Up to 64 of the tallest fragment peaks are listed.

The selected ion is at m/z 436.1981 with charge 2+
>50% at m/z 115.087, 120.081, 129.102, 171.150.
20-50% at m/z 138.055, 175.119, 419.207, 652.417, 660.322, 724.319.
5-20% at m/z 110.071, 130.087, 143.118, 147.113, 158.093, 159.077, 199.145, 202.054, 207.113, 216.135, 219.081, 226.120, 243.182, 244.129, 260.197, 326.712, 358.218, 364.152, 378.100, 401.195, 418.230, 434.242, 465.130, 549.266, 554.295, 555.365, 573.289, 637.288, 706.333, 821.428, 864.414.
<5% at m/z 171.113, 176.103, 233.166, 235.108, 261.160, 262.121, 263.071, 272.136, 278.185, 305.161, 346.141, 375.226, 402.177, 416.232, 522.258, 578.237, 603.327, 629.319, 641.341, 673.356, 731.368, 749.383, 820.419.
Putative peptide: FSDM(ox)DIK, 99%
Mods: oxidation on M4
Calculated mass: 870.3793 Da
Precursor error: +2.7 ppm
Cleavages seen: 6 of 6
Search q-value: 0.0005
From protein: Type II secretion system protein putative subunit 1 (MMP0040, Q6M177)
Location: 110-116
Observed mass: 870.382 Da
Fragment matches:
| m/z | ion |
|---|---|
| 147.113 | y1 +K |
| 260.197 | y2 +I |
| 375.226 | y3 +D |
| 522.258 | y4 +M(ox) |
| 637.288 | y5 +D |
| 724.319 | y6 +S |
| 235.108 | b2 +FS |
| 129.102 | y1-18 |
| 130.087 | y1-17 |
| 573.289 | y5-64 |
| 660.322 | y6-64 |
| 207.113 | a2 |
| 378.100 | int(DM(ox)D) |
| 465.130 | int(SDM(ox)D) |
| 120.081 | imm F |

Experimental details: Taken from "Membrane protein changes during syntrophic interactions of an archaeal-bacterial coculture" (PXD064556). The study covers Nitratidesulfovibrio vulgaris str. Hildenborough and Methanococcus maripaludis S2. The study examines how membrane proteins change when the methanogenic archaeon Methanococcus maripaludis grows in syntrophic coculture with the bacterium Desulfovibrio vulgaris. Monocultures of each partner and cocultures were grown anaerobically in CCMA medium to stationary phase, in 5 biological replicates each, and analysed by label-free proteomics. Recorded for this sample: treatment: monoculture; material: whole cells; medium: CCMA medium, anaerobic, 37 °C; time: stationary phase. The proteins were cleaved with trypsin. Setup: Orbitrap Exploris 480, HCD.